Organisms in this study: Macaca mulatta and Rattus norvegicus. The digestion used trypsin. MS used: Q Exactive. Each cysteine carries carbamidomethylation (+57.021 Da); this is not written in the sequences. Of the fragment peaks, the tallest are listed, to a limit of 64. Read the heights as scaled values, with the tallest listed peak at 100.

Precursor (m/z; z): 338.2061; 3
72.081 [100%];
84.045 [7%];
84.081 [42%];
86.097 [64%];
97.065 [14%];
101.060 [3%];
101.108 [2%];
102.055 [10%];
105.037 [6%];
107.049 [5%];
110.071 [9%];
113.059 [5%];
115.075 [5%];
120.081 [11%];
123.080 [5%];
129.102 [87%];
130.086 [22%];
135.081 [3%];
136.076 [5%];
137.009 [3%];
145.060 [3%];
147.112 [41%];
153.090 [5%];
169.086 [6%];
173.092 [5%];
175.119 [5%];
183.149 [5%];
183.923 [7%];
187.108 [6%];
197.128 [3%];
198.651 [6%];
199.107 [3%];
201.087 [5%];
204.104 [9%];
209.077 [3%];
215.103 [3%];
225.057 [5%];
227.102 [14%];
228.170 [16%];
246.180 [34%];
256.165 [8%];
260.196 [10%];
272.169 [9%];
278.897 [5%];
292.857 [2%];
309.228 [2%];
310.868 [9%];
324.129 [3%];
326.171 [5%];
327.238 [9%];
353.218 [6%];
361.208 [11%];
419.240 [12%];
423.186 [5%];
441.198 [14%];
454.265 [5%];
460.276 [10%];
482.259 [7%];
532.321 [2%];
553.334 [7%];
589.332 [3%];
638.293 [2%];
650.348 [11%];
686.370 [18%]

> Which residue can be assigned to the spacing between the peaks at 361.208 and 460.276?
Gap 99.068: valine (V), residue mass 99.068.

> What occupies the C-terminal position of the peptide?
Lysine, written K.

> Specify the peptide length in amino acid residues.
Residues: 9.

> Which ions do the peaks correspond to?
147.112 → y1 +K
246.180 → y2 +V
361.208 → y3 +D
460.276 → y4 +V
686.370 → y6 +PE
228.170 → b2 +VK
327.238 → b3 +V
553.334 → b5 +PE
129.102 → y1-H2O
130.086 → y1-NH3
309.228 → b3-H2O
326.171 → VPE internal
441.198 → PEVD internal
454.265 → KVPE internal
72.081 → imm(V)
84.045 → imm(E-H2O)
84.081 → imm(K-NH3)
101.108 → imm(K)
102.055 → imm(E)

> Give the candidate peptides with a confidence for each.
VKVPEVDVK [99%]

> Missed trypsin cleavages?
1: after K2.

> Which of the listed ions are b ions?
b2, b3 and b5.

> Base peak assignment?
The ion imm(V) gives the peak at m/z 72.081; it corresponds to the immonium ion of valine.

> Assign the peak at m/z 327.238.
The ion b3 accounts for m/z 327.238: the first 3 residues (VKV), charge 1+.